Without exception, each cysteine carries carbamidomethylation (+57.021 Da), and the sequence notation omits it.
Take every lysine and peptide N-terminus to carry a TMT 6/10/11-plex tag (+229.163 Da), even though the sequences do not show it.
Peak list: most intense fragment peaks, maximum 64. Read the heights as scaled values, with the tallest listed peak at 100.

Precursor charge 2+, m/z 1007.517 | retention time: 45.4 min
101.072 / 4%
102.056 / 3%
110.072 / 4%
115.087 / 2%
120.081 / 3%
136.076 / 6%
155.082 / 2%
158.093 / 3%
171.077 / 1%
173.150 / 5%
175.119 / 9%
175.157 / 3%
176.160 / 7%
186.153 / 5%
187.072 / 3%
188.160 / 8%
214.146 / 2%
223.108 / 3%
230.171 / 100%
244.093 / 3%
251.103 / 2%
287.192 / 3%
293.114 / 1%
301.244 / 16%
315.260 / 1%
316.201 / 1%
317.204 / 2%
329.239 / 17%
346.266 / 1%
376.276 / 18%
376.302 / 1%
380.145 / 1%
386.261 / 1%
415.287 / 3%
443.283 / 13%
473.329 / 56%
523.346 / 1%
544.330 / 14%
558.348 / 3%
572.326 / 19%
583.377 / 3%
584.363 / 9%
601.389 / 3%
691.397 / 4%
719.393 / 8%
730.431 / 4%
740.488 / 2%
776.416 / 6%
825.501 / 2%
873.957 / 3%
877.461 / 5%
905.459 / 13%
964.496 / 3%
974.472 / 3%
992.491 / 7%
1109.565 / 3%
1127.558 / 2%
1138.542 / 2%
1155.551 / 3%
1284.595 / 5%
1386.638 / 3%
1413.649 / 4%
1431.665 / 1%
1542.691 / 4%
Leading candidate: VNEFGESYEEQPK
Estimated probability: 0.99
Calculated monoisotopic mass: 2013.0097 Da
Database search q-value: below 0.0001
Ions assigned: {"101.072": "Q immonium", "102.056": "E immonium", "120.081": "F immonium", "136.076": "Y immonium", "187.072": "int. GE", "223.108": "int. SY-CO", "230.171": "tag ion", "244.093": "int. NE", "251.103": "int. SY", "293.114": "int. YE", "301.244": "a1", "329.239": "b1", "376.276": "y1", "380.145": "int. ESY", "415.287": "a2", "443.283": "b2", "473.329": "y2", "544.330": "a3", "572.326": "b3", "583.377": "y3-H2O", "584.363": "y3-NH3", "601.389": "y3", "691.397": "a4", "719.393": "b4", "730.431": "y4", "776.416": "b5", "877.461": "a6", "905.459": "b6", "964.496": "a7", "974.472": "b7-H2O", "992.491": "b7", "1109.565": "y7", "1127.558": "a8", "1155.551": "b8", "1284.595": "b9", "1413.649": "b10"}

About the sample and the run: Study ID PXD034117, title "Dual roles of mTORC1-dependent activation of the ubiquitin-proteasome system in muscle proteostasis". Taxon: Mus musculus. Sample conditions: material: skeletal muscle. Protease used: trypsin. Data were collected on Q Exactive HF.